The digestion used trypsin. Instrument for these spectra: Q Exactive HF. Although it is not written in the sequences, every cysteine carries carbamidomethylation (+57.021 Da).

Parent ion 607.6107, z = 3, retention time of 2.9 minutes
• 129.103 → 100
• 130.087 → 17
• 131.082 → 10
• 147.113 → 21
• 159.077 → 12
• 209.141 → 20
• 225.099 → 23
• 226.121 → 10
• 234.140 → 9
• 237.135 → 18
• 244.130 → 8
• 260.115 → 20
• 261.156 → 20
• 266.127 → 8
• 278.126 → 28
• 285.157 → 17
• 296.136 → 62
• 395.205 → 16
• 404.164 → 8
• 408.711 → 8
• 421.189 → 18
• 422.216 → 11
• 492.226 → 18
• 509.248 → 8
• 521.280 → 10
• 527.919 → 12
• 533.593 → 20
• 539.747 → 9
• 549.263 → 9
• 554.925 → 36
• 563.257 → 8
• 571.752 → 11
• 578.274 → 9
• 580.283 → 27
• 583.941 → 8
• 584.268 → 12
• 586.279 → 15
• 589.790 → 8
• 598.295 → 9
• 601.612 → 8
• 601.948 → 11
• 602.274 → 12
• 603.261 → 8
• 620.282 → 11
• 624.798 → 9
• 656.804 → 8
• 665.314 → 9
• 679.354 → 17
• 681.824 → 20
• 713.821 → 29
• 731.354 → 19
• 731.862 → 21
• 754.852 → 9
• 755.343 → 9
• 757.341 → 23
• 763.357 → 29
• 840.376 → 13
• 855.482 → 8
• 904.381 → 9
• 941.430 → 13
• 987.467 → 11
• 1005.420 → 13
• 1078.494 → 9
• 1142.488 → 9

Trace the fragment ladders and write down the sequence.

Taking the precursor at m/z 607.6107 with its charge of 3+, we get a neutral mass of 1819.810 Da.

y series, reading in from the C-terminus, initial value water plus a proton (19.018):
y1 147.113: +128.095 = K
y2 261.156: +114.043 = N
y3 421.189: +160.033 = C(+57.02)
y4 492.226: +71.037 = A
y5 620.282: +128.056 = Q
y6 757.341: +137.059 = H
y7 904.381: +147.040 = M(+15.99)
y8 1005.420: +101.039 = T
y9 1142.488: +137.068 = H
From the end of the y ladder to the whole peptide (MH+): 678.33 = an unread stretch

b ladder from the N-terminus, baseline proton = 1.007:
b2 159.077: +158.070 = perhaps A + S, or G + T (order unknown)
b3 296.136: +137.059 = H
b4 395.205: +99.069 = V
b5 509.248: +114.043 = N
b6 580.283: +71.035 = A
b7 679.354: +99.071 = V

What the steps support is {158.070}HVNAVHTM[Oxidation]HQACNK; they leave the rest open.

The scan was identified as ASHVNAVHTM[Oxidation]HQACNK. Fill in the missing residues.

158.070 = AS (calculated 158.069)
Calculated mass 1819.821 Da; observed 1819.810 Da.

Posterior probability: 90%
Labelled peaks: 147.113 y(1) | 261.156 y(2) | 131.082 y(2)^2 | 421.189 y(3) | 492.226 y(4) | 620.282 y(5) | 757.341 y(6) | 904.381 y(7) | 1005.420 y(8) | 1142.488 y(9) | 571.752 y(9)^2 | 656.804 y(11)^2 | 713.821 y(12)^2 | 763.357 y(13)^2 | 554.925 y(14)^3 | 583.941 y(15)^3 | 159.077 b(2) | 296.136 b(3) | 395.205 b(4) | 509.248 b(5) | 580.283 b(6) | 679.354 b(7) | 408.711 b(8)^2 | 665.314 b(12)^2 | 129.103 y(1)-H2O | 130.087 y(1)-NH3 | 244.130 y(2)-NH3 | 404.164 y(3)-NH3 | 603.261 y(5)-NH3 | 840.376 y(7)-CH4SO | 941.430 y(8)-CH4SO | 1078.494 y(9)-CH4SO | 539.747 y(9)-CH4SO^2 | 624.798 y(11)-CH4SO^2 | 681.824 y(12)-CH4SO^2 | 731.354 y(13)-CH4SO^2 | 754.852 y(13)-NH3^2 | 278.126 b(3)-H2O | 563.257 b(6)-NH3 | 601.612 p-H2O^3 | 601.948 p-NH3^3 | 209.141 int. HV-CO | 225.099 int. SH | 237.135 int. HV | 266.127 int. HQ | 285.157 int. VNA | 422.216 int. HVNA | 731.862 y(13)-CH4SO^2+i